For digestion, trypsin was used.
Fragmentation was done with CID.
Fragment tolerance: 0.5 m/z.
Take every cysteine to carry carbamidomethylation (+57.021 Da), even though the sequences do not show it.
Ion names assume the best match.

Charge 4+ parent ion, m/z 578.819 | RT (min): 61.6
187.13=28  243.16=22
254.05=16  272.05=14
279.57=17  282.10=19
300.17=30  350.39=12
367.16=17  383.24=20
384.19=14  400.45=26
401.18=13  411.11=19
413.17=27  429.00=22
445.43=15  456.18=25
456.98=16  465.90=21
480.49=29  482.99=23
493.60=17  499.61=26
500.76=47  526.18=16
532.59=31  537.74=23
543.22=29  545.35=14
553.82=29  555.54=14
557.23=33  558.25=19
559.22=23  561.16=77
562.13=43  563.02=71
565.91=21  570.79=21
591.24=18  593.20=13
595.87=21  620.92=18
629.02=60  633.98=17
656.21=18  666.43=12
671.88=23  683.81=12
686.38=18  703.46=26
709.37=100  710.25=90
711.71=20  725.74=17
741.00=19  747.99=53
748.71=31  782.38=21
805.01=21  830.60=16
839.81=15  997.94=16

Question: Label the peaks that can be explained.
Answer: 187.13: b2, 282.10: b3-H2O or y4^2, 300.17: b3, 400.45: y3, 499.61: y12^3, 570.79: y9^2, 629.02: y15^3, 686.38: b6-H2O, 748.71: y12^2, 805.01: y13^2

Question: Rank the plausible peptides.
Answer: ADLEM(ox)QIENLK(+6)EELAYLK(+6)K(+6)
Chance of being right: 0.99

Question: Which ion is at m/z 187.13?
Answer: The ion at m/z 187.13 is b2, corresponding to the first 2 residues (AD), charge 1+.

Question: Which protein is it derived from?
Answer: Keratin, type I cytoskeletal 17 (Krt17, Q9QWL7), residues 202 to 220; the same sequence is also encoded elsewhere (other genes: 1).